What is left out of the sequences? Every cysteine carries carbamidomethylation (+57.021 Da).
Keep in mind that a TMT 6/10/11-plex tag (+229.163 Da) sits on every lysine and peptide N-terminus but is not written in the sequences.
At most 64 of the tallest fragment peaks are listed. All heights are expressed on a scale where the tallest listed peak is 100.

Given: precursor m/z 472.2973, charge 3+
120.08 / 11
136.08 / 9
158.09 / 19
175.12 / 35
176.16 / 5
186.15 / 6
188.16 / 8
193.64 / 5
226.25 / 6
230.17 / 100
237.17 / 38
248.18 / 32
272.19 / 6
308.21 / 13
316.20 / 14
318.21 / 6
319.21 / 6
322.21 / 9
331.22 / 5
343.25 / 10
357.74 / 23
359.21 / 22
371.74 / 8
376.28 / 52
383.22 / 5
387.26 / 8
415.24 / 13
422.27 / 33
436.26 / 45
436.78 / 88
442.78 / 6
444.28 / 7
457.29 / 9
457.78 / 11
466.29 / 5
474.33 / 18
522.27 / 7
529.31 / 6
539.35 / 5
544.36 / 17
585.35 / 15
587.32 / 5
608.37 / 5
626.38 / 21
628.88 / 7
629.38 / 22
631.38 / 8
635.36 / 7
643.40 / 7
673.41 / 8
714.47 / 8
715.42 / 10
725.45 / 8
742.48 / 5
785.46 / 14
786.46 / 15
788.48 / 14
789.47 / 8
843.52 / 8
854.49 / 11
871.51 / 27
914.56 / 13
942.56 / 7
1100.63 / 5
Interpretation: RLGSVEAPK
P(correct): 99%
Mods: only the fixed ones
Formula: C57[13C]8H113N15[15N]2O17
Calculated mass: 1413.8709 Da
Error: -0.6 ppm
Backbone bonds with an ion: 6 of 8
From protein: 28S rRNA (cytosine(4447)-C(5))-methyltransferase (NOP2, P46087)
Protein positions: 55-63
Species: Homo sapiens
Observed mass: 1413.870 Da
Annotation:
120.08 / 11 "none"
136.08 / 9 "none"
158.09 / 19 "none"
175.12 / 35 "none"
176.16 / 5 "none"
186.15 / 6 "none"
188.16 / 8 "none"
193.64 / 5 "b1^2"
226.25 / 6 "none"
230.17 / 100 "cleaved tag"
237.17 / 38 "y2^2"
248.18 / 32 "none"
272.19 / 6 "none"
308.21 / 13 "none"
316.20 / 14 "none"
318.21 / 6 "none"
319.21 / 6 "none"
322.21 / 9 "b4^2"
331.22 / 5 "none"
343.25 / 10 "none"
357.74 / 23 "none"
359.21 / 22 "none"
371.74 / 8 "b5^2"
376.28 / 52 "y1"
383.22 / 5 "none"
387.26 / 8 "none"
415.24 / 13 "none"
422.27 / 33 "none"
436.26 / 45 "b6^2"
436.78 / 88 "none"
442.78 / 6 "none"
444.28 / 7 "none"
457.29 / 9 "none"
457.78 / 11 "none"
466.29 / 5 "p-18^3"
474.33 / 18 "none"
522.27 / 7 "none"
529.31 / 6 "none"
539.35 / 5 "b3-17"
544.36 / 17 "y3"
585.35 / 15 "none"
587.32 / 5 "none"
608.37 / 5 "none"
626.38 / 21 "b4-17"
628.88 / 7 "none"
629.38 / 22 "none"
631.38 / 8 "none"
635.36 / 7 "none"
643.40 / 7 "none"
673.41 / 8 "y4"
714.47 / 8 "none"
715.42 / 10 "none"
725.45 / 8 "b5-17"
742.48 / 5 "b5"
785.46 / 14 "none"
786.46 / 15 "none"
788.48 / 14 "none"
789.47 / 8 "none"
843.52 / 8 "a6"
854.49 / 11 "b6-17"
871.51 / 27 "b6"
914.56 / 13 "a7"
942.56 / 7 "b7"
1100.63 / 5 "none"

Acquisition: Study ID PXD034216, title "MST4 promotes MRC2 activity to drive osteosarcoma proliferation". Organism(s): Homo sapiens. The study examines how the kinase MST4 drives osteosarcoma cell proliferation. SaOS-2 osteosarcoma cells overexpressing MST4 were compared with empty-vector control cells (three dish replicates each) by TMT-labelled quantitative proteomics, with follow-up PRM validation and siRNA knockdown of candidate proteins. The sample: strain: SaOS-2; material: osteosarcoma cells; tmt mix: MST4 overexpression and empty vector control, three replicates each. Protease used: trypsin. Fragmentation by HCD; spectra measured on Orbitrap Fusion.